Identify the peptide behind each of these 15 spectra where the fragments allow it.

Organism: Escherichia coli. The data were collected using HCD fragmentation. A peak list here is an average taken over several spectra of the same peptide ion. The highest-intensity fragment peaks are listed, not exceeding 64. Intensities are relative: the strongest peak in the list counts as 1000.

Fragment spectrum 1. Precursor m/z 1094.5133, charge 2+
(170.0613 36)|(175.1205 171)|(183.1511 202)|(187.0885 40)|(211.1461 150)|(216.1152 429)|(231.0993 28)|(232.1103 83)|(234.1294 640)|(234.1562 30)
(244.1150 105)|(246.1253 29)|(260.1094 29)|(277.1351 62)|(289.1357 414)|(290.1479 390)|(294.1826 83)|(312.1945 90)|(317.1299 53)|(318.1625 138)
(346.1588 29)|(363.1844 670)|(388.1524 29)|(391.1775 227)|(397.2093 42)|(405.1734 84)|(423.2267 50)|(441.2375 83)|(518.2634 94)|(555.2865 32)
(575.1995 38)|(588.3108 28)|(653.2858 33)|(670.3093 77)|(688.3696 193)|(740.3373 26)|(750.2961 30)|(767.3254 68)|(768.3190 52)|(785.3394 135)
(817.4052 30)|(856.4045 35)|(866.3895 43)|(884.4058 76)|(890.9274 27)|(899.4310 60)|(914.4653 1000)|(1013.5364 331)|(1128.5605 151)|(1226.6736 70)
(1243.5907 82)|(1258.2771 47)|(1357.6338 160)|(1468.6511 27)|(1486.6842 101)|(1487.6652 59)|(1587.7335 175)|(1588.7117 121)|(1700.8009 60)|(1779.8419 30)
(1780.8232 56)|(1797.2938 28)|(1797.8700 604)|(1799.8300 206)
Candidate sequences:
- (+57.02)-WFPLTENDDVPEGLLDDR - 99%
Modified residues: carbamidomethylation on the N-terminus; Calculated mass: 2187.0120 Da
Ion assignments:
y8	914.4653
a2	363.1844
y16	1797.8700
a1	216.1152
y2	290.1479
y9	1013.5364
b2	391.1775
PL-CO internal	183.1511
y6	688.3696
y14	1587.7335
y1	175.1205
y12	1357.6338
y10	1128.5605
PL internal	211.1461
y14 M+1	1588.7117
b1	244.1150
y13	1486.6842
y4	518.2634
PLT internal	312.1945
y3	405.1734
PLTE internal	441.2375
PLT-H2O internal	294.1826
y11	1243.5907
y12-H2O++	670.3093
y16++	899.4310
y15	1700.8009
y13 M+1	1487.6652
y16-NH3	1780.8232
PEGL internal	397.2093
PLTEN internal	555.2865
y7	817.4052
y16-H2O	1779.8419
y3-NH3	388.1524
TE internal	231.0993
y16-NH3++	890.9274
y13-H2O	1468.6511

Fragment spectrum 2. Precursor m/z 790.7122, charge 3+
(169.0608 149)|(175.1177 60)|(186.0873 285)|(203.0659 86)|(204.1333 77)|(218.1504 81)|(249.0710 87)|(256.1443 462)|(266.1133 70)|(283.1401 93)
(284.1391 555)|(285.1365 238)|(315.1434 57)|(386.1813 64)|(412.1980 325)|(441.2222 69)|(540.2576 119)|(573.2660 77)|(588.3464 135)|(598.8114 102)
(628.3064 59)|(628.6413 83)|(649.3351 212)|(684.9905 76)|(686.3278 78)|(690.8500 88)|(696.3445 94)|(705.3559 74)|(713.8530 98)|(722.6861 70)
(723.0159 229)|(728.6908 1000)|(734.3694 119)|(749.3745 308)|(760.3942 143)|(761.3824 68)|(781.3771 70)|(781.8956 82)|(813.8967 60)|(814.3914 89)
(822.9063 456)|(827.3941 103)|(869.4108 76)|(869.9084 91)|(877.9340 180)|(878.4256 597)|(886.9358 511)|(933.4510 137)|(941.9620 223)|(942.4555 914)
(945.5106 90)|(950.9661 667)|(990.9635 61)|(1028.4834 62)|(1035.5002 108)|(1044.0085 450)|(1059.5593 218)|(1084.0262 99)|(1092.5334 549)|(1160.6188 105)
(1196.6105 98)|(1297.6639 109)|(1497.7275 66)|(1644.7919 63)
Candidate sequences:
- ANPWQQFAETHNK(+58.01)GDRVEGK - 90%
Modified residues: carboxymethylation on K13; Calculated mass: 2369.1149 Da
Ion assignments:
y16-H2O++	942.4555
y15-H2O++	878.4256
PWQ internal	412.1980
b2	186.0873
b2-NH3	169.0608
y7	760.3942
y5	588.3464
PWQQ internal	540.2576
y17-H2O++	1035.5002
b3	283.1401
y14-H2O++	814.3914
y2	204.1333
b3-NH3	266.1133

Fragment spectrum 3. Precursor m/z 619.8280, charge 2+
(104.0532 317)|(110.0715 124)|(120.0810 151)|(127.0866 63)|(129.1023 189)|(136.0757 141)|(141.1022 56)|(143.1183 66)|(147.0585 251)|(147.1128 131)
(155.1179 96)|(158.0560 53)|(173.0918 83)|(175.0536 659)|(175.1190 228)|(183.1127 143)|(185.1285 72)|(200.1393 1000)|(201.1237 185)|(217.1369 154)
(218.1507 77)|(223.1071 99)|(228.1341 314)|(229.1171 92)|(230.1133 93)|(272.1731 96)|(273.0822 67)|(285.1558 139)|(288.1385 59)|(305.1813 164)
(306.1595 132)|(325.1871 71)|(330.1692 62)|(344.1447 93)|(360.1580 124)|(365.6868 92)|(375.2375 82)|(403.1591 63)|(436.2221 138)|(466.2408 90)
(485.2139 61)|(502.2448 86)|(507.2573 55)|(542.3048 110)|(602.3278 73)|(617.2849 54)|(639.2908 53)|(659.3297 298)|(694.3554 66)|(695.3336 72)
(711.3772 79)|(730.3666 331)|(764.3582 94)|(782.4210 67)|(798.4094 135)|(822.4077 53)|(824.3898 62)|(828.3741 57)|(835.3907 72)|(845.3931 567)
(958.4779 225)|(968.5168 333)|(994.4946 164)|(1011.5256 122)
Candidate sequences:
- (+43.01)-NIGISAHIDAGK - 90%
Modified residues: carbamylation on the N-terminus; Calculated mass: 1237.6415 Da
Ion assignments:
y10	968.5168
y1-H2O	129.1023
y8	798.4094
y1	147.1128
immonium H	110.0715
y7	711.3772
y7-NH3	694.3554
b1	158.0560

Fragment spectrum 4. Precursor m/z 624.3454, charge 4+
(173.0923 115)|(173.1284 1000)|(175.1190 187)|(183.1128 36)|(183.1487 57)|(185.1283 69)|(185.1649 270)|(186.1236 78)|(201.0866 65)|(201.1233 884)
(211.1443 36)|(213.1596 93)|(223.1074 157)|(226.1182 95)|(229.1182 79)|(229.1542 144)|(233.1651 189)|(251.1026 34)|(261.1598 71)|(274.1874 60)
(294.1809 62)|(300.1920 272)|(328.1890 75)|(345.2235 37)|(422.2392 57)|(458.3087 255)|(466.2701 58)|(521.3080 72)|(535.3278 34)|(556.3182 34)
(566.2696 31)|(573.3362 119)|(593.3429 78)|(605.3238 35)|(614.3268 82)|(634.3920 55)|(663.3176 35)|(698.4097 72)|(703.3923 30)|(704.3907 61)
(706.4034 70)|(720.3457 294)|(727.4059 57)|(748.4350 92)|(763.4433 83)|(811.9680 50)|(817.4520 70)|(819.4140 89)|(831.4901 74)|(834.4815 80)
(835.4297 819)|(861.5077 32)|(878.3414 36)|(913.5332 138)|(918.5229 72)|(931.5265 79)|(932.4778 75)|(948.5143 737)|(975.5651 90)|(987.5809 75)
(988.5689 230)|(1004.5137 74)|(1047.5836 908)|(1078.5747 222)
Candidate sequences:
- RVGYLVVSTDRGLCGGLNINLFK - 90%
Modified residues: none; Calculated mass: 2493.3526 Da
Ion assignments:
y10	1078.5747
y6	748.4350
b9	975.5651
y4	521.3080
y8	918.5229
y4++	261.1598
y2	294.1809
y5	634.3920
y7	861.5077

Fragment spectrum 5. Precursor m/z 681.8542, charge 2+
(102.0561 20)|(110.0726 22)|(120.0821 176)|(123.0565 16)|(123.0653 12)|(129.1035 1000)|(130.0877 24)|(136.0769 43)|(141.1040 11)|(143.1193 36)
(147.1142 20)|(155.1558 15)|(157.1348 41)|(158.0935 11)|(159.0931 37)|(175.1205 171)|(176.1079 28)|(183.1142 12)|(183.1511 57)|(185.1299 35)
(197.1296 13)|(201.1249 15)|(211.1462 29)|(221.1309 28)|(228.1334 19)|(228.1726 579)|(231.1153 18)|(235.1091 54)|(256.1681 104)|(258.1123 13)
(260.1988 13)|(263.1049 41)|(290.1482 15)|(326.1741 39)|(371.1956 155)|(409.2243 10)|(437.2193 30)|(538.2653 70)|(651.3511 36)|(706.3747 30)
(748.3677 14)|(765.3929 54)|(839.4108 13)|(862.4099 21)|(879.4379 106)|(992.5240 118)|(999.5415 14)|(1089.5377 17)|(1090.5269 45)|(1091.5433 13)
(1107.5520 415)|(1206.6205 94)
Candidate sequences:
- (+57.02)-VVDLNNLTFDR - 99%
Modified residues: carbamidomethylation on the N-terminus; Calculated mass: 1361.6939 Da
Ion assignments:
a1	129.1035
a2	228.1726
y9	1107.5520
immonium F	120.0821
y1	175.1205
b3	371.1956
y8	992.5240
y7	879.4379
b2	256.1681
y10	1206.6205
y4	538.2653
y6	765.3929
FD-CO internal	235.1091
y9-NH3	1090.5269
FD internal	263.1049
y5	651.3511
y3	437.2193
y7-NH3	862.4099
LN internal	228.1334
y9-H2O	1089.5377
y2	290.1482
y6-NH3	748.3677
y9-NH3 M+1	1091.5433
y1-NH3	158.0935

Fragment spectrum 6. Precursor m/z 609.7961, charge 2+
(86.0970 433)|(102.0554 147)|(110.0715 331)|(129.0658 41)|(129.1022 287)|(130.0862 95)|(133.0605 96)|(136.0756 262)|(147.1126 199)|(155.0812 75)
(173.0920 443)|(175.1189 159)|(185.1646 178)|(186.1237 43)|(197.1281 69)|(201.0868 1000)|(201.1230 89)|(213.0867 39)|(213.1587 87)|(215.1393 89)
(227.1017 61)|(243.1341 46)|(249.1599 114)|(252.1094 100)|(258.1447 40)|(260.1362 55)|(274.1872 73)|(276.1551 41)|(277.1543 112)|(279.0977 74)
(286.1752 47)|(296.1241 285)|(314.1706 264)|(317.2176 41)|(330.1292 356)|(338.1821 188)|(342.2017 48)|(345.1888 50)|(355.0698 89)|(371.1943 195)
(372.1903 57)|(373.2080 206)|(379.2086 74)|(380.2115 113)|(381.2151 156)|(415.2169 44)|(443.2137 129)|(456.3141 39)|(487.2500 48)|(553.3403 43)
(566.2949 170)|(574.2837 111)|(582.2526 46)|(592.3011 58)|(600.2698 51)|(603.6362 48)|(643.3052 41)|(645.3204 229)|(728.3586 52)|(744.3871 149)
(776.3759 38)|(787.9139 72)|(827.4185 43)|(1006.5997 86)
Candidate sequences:
- AEEIV(+31.99)ASNPEK - 99%
Modified residues: dioxidation on V5; Calculated mass: 1217.5776 Da
Ion assignments:
b2	201.0868
a2	173.0920
immonium L/I	86.0970
b3	330.1292
y1-H2O	129.1022
y3	373.2080
y1	147.1126
immonium E	102.0554
b4	443.2137
y1-NH3	130.0862
EI-CO internal	215.1393
PE internal	227.1017
y4	487.2500
EI internal	243.1341
a4	415.2169
y2	276.1551
y2-H2O	258.1447
y7	776.3759

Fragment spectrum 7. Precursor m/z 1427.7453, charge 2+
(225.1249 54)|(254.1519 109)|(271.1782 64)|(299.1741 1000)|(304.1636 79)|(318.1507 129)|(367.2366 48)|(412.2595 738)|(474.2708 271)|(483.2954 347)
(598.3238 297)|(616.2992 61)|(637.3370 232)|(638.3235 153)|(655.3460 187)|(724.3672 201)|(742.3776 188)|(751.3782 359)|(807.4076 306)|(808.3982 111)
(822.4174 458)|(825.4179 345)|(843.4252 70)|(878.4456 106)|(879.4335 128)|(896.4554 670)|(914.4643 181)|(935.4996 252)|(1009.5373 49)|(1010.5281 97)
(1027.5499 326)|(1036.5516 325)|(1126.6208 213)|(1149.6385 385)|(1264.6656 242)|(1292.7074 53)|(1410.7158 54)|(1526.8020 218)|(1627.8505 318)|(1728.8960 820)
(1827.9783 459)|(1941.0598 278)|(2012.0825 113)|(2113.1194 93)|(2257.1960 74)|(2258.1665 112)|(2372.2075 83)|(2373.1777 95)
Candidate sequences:
- (+57.02)-LQLADGSTALVTTVYDLTLANYGLER - 99%
Modified residues: carbamidomethylation on the N-terminus; Calculated mass: 2853.4760 Da
Ion assignments:
b2	299.1741
y15	1728.8960
b3	412.2595
b9-H2O	896.4554
y16	1827.9783
y7	822.4174
y10	1149.6385
y6	751.3782
b4	483.2954
b8-H2O	825.4179
b10	1027.5499
y9	1036.5516
y14	1627.8505
b5	598.3238
y17	1941.0598
y4	474.2708
y8	935.4996
y11	1264.6656
y5	637.3370
y13	1526.8020
b11	1126.6208
b7-H2O	724.3672
b7	742.3776
b6	655.3460
b9	914.4643
b6-NH3	638.3235
y18	2012.0825
y21 M+1	2258.1665
b10-NH3	1010.5281
y22 M+1	2373.1777
y19	2113.1194
y22	2372.2075
y2	304.1636
y21	2257.1960
b8	843.4252
a2	271.1782
b10-H2O	1009.5373

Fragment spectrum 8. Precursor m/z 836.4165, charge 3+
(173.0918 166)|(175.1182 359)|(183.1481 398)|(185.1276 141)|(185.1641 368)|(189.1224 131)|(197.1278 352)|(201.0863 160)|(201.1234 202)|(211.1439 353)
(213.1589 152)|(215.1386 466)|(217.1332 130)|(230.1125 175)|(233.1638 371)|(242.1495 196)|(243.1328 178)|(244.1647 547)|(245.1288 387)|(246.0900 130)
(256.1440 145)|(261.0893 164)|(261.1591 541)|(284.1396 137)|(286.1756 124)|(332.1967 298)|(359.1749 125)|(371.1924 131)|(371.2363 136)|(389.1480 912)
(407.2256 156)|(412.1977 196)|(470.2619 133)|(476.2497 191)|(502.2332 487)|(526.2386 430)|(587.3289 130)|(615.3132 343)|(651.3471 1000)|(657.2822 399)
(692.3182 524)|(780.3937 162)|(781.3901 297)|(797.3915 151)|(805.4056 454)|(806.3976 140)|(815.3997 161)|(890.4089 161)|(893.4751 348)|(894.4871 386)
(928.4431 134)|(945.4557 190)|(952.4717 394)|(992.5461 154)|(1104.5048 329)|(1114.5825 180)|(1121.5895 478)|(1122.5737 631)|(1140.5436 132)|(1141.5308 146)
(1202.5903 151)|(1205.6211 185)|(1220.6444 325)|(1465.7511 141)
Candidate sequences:
- MEQILPWQNM(+15.99)VEVIEPFYPK - 85%
- MEQILPW(+15.99)QNMVEVIEPFYPK - 10%
Modified residues: oxidation on M10; Calculated mass: 2506.2276 Da
Ion assignments (top candidate):
y5	651.3471
b3	389.1480
y2	244.1647
b4	502.2332
y9	1121.5895
y13++	805.4056
PWQN internal	526.2386
y7 M+1	894.4871
y7	893.4751
b5	615.3132
y10	1220.6444
PWQ internal	412.1977
b2	261.0893
y6	780.3937
y3	407.2256
y8	992.5461
b9 M+1	1141.5308
b9	1140.5436
EQI internal	371.1924
a5	587.3289

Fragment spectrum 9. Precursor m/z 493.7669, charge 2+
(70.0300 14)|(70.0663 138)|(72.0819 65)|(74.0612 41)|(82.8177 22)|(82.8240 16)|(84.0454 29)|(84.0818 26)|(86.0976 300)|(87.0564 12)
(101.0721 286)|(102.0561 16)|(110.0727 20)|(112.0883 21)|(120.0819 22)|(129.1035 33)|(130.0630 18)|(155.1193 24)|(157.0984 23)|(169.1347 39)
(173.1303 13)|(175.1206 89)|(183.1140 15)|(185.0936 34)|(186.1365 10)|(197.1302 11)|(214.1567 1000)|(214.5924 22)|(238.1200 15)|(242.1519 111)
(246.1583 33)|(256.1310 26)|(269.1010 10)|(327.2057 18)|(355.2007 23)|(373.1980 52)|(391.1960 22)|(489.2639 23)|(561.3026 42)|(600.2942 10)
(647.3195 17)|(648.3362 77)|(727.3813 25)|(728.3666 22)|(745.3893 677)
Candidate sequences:
- (+57.02)-ALPSAVSER - 99%
Modified residues: carbamidomethylation on the N-terminus; Calculated mass: 985.5193 Da
Ion assignments:
a2	214.1567
y7	745.3893
immonium L/I	86.0976
a1	101.0721
immonium P	70.0663
b2	242.1519
y1	175.1206
y6	648.3362
immonium V	72.0819
y7++	373.1980
y5	561.3026
PS internal	185.0936
immonium E-H2O	84.0454
PSA internal	256.1310
y7-H2O	727.3813
PSAV internal	355.2007
PS-CO internal	157.0984
y7-NH3	728.3666
y3	391.1960
immonium R-NH3	112.0883
immonium E	102.0561
PSA-H2O internal	238.1200

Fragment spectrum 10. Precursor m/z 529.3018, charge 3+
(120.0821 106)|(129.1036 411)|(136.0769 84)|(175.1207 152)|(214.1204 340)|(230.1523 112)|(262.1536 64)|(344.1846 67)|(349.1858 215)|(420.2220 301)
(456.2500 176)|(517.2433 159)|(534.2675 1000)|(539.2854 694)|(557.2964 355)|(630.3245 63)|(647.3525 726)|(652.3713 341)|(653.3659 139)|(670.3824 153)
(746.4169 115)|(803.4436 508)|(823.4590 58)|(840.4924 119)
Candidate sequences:
- (+57.02)-VGLETLLGVLNASSR - 99%
Modified residues: carbamidomethylation on the N-terminus; Calculated mass: 1584.8835 Da
Ion assignments:
y5	534.2675
y6	647.3525
b5-H2O	539.2854
y8	803.4436
a1	129.1036
b5	557.2964
b6-H2O	652.3713
b2	214.1204
y4	420.2220
y3	349.1858
b4	456.2500
y5-NH3	517.2433
b6	670.3824
y1	175.1207
b6-H2O M+1	653.3659
b8	840.4924
y7	746.4169
LET internal	344.1846
y2	262.1536
y6-NH3	630.3245

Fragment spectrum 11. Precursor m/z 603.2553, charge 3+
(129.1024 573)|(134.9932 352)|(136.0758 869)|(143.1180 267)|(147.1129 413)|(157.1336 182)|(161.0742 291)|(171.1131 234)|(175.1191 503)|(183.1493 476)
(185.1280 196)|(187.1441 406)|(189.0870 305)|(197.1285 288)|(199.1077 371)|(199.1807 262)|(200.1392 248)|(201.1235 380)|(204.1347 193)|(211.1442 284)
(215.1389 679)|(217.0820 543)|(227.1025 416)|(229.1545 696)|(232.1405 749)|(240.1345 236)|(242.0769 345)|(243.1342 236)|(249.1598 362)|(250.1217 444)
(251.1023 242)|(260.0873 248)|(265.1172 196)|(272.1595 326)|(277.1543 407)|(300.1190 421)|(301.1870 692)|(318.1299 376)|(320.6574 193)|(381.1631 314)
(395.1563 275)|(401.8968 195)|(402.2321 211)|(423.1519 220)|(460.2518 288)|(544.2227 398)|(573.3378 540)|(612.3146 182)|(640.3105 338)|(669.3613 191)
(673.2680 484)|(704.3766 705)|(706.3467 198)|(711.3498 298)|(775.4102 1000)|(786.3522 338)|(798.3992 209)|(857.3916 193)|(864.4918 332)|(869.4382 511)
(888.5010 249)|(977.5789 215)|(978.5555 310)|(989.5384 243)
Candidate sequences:
- GSDYIGDQDAIEYMCK - 99%
Modified residues: none; Calculated mass: 1806.7441 Da
Ion assignments:
immonium Y	136.0758
y1-H2O	129.1024
y5	673.2680
y2	250.1217
y1	147.1129
y4	544.2227
b3-H2O	242.0769
y6	786.3522
y3	381.1631
a4	395.1563
b3	260.0873
b4	423.1519
y7	857.3916

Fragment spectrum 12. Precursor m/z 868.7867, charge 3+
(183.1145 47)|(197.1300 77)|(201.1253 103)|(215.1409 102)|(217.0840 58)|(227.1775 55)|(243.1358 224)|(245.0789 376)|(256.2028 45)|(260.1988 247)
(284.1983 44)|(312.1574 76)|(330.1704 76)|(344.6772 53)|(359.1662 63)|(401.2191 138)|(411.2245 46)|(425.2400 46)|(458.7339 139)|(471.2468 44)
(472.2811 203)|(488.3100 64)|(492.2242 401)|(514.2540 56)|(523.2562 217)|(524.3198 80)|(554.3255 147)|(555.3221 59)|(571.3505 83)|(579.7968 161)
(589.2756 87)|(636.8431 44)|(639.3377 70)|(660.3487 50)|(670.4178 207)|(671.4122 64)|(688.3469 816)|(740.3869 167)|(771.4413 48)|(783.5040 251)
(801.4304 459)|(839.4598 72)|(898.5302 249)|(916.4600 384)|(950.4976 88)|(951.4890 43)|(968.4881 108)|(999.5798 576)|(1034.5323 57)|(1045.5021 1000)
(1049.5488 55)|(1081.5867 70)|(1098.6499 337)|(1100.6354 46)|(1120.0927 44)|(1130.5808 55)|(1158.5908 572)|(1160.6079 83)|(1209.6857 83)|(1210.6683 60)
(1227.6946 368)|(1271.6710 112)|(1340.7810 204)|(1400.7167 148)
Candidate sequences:
- AIHT(+114.04)LWNVLDELDQAWLPVEK - 90%
Modified residues: a diglycine remnant of ubiquitin on T4; Calculated mass: 2603.3384 Da
Ion assignments:
y4	472.2811
b7	950.4976
b10++	639.3377
y17++	1034.5323
b8	1049.5488
y6	771.4413
b7 M+1	951.4890

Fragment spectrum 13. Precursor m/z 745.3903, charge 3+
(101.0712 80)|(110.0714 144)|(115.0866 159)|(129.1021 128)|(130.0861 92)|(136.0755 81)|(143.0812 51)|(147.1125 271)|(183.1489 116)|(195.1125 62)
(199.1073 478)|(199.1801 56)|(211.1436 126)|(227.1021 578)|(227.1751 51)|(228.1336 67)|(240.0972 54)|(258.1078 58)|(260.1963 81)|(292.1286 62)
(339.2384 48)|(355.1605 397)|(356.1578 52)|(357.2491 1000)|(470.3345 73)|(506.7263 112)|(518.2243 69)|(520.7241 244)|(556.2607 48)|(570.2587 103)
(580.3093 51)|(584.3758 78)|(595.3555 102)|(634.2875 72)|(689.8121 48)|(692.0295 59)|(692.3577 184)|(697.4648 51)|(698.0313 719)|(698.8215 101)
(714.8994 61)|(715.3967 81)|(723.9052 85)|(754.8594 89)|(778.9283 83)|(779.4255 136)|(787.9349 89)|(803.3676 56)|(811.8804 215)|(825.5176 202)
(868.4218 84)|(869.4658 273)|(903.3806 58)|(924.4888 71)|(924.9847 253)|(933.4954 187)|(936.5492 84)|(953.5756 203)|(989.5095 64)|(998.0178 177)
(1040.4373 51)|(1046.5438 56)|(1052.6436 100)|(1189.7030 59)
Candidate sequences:
- (+43.01)-VPEQYQQEHVQGAINIPLK - 99%
Modified residues: carbamylation on the N-terminus; Calculated mass: 2233.1491 Da
Ion assignments:
y3	357.2491
y18+++	698.0313
PE internal	227.1021
PE-CO internal	199.1073
PEQ internal	355.1605
y15++	869.4658
y1	147.1125
y16-NH3++	924.9847
y9	953.5756
y8	825.5176
y16++	933.4954
y17++	998.0178
a1	115.0866
immonium H	110.0714
y14-NH3++	779.4255
y1-H2O	129.1021
IP internal	211.1436
IP-CO internal	183.1489
y11++	595.3555
y10	1052.6436
y1-NH3	130.0861
y14++	787.9349
y13++	723.9052
y9-NH3	936.5492
y14-H2O++	778.9283
y13-NH3++	715.3967
y2	260.1963
immonium Y	136.0755
immonium Q	101.0712
y5	584.3758
y4	470.3345
y16-H2O++	924.4888
PEQY internal	518.2243
VQ internal	228.1336
y17-NH3++	989.5095
QY internal	292.1286
y13-H2O++	714.8994
y11	1189.7030
EQ internal	258.1078
y18++	1046.5438
EQ-H2O internal	240.0972
PEQ internal M+1	356.1578
y6	697.4648
b1	143.0812
y3-H2O	339.2384

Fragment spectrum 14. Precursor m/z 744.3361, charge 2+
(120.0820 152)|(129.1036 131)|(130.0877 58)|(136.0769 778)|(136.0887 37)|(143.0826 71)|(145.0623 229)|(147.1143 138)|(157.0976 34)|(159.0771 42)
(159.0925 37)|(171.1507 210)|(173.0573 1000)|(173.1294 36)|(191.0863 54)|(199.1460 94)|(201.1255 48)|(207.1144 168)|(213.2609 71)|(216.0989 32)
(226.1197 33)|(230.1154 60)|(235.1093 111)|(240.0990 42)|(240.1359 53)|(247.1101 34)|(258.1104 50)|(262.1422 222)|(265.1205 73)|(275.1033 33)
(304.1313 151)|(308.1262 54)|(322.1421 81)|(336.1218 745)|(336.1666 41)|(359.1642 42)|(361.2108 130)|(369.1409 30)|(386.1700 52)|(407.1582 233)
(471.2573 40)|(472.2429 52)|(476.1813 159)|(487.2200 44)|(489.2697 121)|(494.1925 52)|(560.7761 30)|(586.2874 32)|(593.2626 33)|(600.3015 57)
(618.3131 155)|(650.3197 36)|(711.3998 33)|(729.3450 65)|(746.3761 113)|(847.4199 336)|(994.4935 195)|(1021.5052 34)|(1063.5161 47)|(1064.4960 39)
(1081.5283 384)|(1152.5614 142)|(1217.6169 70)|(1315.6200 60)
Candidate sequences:
- (+43.01)-EYASFTQEQVDK - 99%
Modified residues: carbamylation on the N-terminus; Calculated mass: 1486.6576 Da
Ion assignments:
b1	173.0573
immonium Y	136.0769
b2	336.1218
y9	1081.5283
y7	847.4199
b3	407.1582
a1	145.0623
y2	262.1422
y8	994.4935
YA-CO internal	207.1144
b4-H2O	476.1813
y5	618.3131
immonium F	120.0820
YAS-H2O internal	304.1313
y10	1152.5614
y1	147.1143
y1-H2O	129.1036
y3	361.2108
y4	489.2697
y6	746.3761
YA internal	235.1093
YAS internal	322.1421
y6-NH3	729.3450
TQ internal	230.1154
y11	1315.6200
y1-NH3	130.0877
y5-H2O	600.3015
a2	308.1262
QEQ internal	386.1700
y4-NH3	472.2429
b4	494.1925
QE internal	258.1104
y9-H2O	1063.5161
TQEQ internal	487.2200
TQE internal	359.1642
QE-H2O internal	240.0990
AS internal	159.0771
y4-H2O	471.2573
y9-NH3	1064.4960

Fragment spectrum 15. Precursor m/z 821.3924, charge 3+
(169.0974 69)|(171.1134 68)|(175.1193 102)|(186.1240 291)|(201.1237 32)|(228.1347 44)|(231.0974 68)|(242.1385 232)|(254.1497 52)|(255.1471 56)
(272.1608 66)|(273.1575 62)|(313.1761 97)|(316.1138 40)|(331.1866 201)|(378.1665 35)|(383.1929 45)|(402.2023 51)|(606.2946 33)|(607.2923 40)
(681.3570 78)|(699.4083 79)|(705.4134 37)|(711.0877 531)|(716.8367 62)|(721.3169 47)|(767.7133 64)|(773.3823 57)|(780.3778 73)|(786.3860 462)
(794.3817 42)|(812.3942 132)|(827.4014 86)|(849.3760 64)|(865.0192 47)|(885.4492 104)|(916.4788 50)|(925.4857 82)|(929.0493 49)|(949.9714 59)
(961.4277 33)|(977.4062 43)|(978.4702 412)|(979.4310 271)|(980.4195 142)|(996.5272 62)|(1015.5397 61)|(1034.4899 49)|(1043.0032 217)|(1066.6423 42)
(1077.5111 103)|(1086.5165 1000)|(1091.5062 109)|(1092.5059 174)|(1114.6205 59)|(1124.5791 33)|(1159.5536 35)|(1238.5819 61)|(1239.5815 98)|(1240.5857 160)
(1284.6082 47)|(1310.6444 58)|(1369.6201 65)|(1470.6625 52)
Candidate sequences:
- GKSEGEVM(+57.02)RFC(+57.02)QALMTELYR - 80%
- GKSEGE(+57.02)VMRFC(+57.02)QALMTELYR - 10%
Ion assignments (top candidate):
y17-H2O++	1086.5165
b2	186.1240
y6	812.3942
y1	175.1193
y7	925.4857
y5	681.3570
b2-NH3	169.0974
b3	273.1575
y8	996.5272
b3-H2O	255.1471
b4	402.2023
y10	1284.6082
y12++	794.3817
EGE internal	316.1138
y9	1124.5791